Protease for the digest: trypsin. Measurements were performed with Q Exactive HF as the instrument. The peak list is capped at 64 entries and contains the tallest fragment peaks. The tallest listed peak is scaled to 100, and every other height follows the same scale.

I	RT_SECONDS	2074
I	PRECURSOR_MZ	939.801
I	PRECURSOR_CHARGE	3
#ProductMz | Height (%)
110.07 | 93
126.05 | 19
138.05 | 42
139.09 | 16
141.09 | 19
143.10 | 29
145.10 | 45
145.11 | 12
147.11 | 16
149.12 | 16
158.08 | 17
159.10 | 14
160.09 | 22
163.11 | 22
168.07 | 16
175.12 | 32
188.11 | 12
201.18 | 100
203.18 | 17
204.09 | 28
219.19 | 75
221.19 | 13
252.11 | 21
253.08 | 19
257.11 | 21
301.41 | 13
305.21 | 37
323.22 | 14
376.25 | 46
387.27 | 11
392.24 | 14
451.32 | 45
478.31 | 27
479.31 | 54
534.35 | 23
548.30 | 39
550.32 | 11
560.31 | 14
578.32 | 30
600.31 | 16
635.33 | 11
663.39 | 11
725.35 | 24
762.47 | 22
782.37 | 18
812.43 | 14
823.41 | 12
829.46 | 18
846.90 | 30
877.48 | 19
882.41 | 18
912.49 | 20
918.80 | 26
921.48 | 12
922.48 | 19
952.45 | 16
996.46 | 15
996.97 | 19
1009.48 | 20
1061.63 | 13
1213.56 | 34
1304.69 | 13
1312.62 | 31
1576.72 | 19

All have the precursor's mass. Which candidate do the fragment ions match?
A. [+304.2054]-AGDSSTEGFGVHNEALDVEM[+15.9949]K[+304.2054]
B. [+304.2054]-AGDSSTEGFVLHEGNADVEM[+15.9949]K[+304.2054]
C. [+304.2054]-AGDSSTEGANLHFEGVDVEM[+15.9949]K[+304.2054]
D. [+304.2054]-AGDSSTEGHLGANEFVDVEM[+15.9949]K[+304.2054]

A
The b and y ions that match come to 14 for A, 10 for B, 9 for C and 8 for D.

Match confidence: confident
Peak assignments: 110.07 (immonium H), 376.25 (b1), 451.32 (y1), 548.30 (b3), 1213.56 (b10), 1312.62 (b11), 846.90 (b14^2+), 725.35 (b12^2+), 534.35 (y2-CH4SO), 762.47 (y4-CH4SO), 1009.48 (b8), 782.37 (b13^2+), 882.41 (b15^2+), 952.45 (b7), 996.46 (b17^2+), 823.41 (b6), 635.33 (b4), 663.39 (y3-CH4SO)